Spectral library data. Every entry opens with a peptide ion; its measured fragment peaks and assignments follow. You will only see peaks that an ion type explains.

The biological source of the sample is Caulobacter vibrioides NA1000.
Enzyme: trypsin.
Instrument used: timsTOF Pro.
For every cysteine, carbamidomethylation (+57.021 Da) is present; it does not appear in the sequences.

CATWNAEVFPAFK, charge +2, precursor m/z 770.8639
315.114 13 b3-H2O
333.122 24 b3
402.175 14 internal-TWN
462.269 100 y4
501.187 22 b4-H2O
609.345 55 y5
633.237 9 b5
687.255 42 b6-NH3
708.408 39 y6
762.349 41 precursor-NH3++
837.450 45 y7
908.486 53 y8
1022.531 77 y9
1079.455 19 b9
1208.623 16 y10
1309.650 25 y11
1540.727 86 precursor
Confidence: 99%

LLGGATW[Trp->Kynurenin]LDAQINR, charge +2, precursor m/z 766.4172
341.219 23 b4
513.305 17 b6
530.299 15 y4
601.343 43 y5
644.330 29 y12-H2O++
653.328 13 y12++
716.367 100 y6
757.423 30 precursor-H2O++
829.454 37 y7
1019.522 20 y8
1120.583 21 y9
1121.595 25 y9 isotope
1305.652 36 y12
Confidence: 90%

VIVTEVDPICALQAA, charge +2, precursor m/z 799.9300
345.160 21 internal-ICA
402.233 9 y4
413.271 7 b4
429.230 15 internal-VTEV
442.211 11 internal-PICA
473.218 14 internal-CALQ
524.307 15 b5-H2O
542.316 40 b5
555.297 9 internal-PICAL
633.293 11 y6
641.382 60 b6
756.414 43 b7
843.440 31 y8
958.451 7 y9
1126.582 47 b10
1197.618 100 b11
1310.699 18 b12
Confidence: 99%